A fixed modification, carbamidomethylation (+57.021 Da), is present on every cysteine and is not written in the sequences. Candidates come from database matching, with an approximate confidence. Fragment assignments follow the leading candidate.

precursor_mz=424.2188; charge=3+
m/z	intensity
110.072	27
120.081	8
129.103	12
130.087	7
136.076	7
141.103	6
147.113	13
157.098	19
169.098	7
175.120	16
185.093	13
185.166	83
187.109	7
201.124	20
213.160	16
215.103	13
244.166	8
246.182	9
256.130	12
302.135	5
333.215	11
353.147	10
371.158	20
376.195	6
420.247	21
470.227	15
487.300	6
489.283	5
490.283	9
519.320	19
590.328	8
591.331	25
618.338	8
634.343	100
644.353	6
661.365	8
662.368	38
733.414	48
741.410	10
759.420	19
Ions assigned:
175.120 → y1
487.300 → y5
110.072 → imm(H)
120.081 → imm(F)
136.076 → imm(Y)
Leading candidate: HYAAGHFLAAGR
Posterior probability: 60%
Alternative assignments: none in contention
Neutral mass: 1269.635 Da

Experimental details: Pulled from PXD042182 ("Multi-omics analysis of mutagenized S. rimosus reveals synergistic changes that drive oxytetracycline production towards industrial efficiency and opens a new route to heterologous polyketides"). The sample derives from Streptomyces rimosus subsp. rimosus. The sample: material: cells. Enzyme used for proteolysis: trypsin. Instrument for these spectra: Q Exactive HF. Where isotope peaks gave a fragment's charge, it was converted to its singly charged m/z.